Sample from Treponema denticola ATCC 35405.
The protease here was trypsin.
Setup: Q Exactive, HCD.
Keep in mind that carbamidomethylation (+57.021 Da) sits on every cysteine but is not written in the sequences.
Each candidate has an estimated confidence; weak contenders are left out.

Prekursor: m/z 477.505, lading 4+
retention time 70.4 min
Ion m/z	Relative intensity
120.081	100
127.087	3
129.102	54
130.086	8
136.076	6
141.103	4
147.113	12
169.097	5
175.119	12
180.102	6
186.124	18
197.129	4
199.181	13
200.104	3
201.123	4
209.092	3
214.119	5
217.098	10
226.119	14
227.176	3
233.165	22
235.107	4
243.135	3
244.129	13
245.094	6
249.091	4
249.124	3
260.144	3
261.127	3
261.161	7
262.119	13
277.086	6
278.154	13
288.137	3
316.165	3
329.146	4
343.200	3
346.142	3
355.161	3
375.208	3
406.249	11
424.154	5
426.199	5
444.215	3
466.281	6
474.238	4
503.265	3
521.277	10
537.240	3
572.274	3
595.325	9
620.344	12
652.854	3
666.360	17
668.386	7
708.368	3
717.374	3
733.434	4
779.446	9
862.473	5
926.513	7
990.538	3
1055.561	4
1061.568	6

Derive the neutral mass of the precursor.
1905.991 Da, which is the difference m/z − 1.00728 multiplied by 4.

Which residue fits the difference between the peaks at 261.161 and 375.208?
Delta = 114.047; match: asparagine (N) (residue mass 114.043).

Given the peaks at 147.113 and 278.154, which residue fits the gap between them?
Spacing 131.041 -> methionine (M), residue mass 131.040.

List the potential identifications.
IFNVEDKAQEIVDKMK 0.99

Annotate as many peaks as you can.
- 147.113: y1+
- 278.154: y2+
- 406.249: y3+
- 521.277: y4+
- 620.344: y5+
- 733.434: y6+
- 862.473: y7+
- 990.538: y8+
- 1061.568: y9+
- 652.854: y11++
- 717.374: y12++
- 261.161: b2+
- 375.208: b3+
- 129.102: y1-H2O+
- 130.086: y1-NH3+
- 260.144: y2-H2O+
- 261.127: y2-NH3+
- 503.265: y4-H2O+
- 708.368: y12-H2O++
- 233.165: a2+
- 186.124: int NV-CO
- 200.104: int AQ
- 214.119: int NV
- 243.135: int EI
- 244.129: int DK
- 262.119: int FN
- 329.146: int AQE
- 343.200: int VDK
- 474.238: int VDKM
- 120.081: immonium F
Likely co-fragmented peptide: IIM[+15.9949]EFIAEYKR, 3+, precursor 476.92. Ions: y1+ 175.119, b2+ 227.176, y3+ 466.281, y4+ 595.325, y5+ 666.360, y6+ 779.446, y7+ 926.513, y8+ 1055.561